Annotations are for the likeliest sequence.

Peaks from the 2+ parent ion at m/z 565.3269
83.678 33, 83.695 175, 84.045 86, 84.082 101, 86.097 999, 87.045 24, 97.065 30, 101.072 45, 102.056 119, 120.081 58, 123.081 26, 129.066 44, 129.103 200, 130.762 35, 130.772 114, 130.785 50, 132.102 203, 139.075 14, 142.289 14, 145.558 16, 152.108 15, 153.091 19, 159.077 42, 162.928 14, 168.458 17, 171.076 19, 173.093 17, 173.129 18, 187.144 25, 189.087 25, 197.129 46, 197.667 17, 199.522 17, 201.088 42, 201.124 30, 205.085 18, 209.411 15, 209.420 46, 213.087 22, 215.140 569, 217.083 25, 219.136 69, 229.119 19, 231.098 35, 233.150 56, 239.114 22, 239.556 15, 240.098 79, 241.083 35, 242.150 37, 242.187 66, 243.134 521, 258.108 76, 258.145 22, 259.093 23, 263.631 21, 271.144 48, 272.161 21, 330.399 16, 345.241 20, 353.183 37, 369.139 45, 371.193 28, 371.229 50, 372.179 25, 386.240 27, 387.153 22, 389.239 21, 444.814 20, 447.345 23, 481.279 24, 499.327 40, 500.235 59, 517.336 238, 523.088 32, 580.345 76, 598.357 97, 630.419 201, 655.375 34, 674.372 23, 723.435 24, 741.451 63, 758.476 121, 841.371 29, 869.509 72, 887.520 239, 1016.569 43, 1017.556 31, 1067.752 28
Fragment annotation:
y1 132.10
y2 233.15
y4 389.24
y5 517.34
y6 630.42
y7 758.48
y8 887.52
y9 1016.57
b2 243.13
b3 372.18
b4 500.24
y3-H2O 272.16
y4-H2O 371.23
y5-H2O 499.33
y7-NH3 741.45
y8-H2O 869.51
a2 215.14
int GT 159.08
int EE-CO 231.10
int EQ-H2O 240.10
int EE-H2O 241.08
int QL 242.15
int LK 242.19
int EQ 258.11
int VGT 258.15
int EE 259.09
int EQL-H2O 353.18
int EEQ-H2O 369.14
int EQL 371.19
int KVGT 386.24
int EEQ 387.15
E-H2O immonium 84.05
K-NH3 immonium 84.08
L/I immonium 86.10
Q immonium 101.07
E immonium 102.06
Plausible peptides:
- LEEQLKVGTL - 0.99
Chemical formula: C50H88N12O17
Calculated monoisotopic mass: 1128.6390 Da
Intensity explained: 70%
Backbone bonds with an ion: 8 of 9
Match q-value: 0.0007
Species: Homo sapiens
Order not shown by the fragments: V7-G8

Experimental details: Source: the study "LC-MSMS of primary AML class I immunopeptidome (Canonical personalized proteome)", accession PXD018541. Organism: Homo sapiens. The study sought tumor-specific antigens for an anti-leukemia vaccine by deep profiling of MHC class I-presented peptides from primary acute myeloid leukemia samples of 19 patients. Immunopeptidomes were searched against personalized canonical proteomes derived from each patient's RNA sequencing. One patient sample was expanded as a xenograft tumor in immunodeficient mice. The sample: material: leukemic blasts; clinical group: acute myeloid leukemia; extract: MHC class I peptides. Peptides analyzed as is, no protease digest. Instrument of acquisition: Q Exactive HF.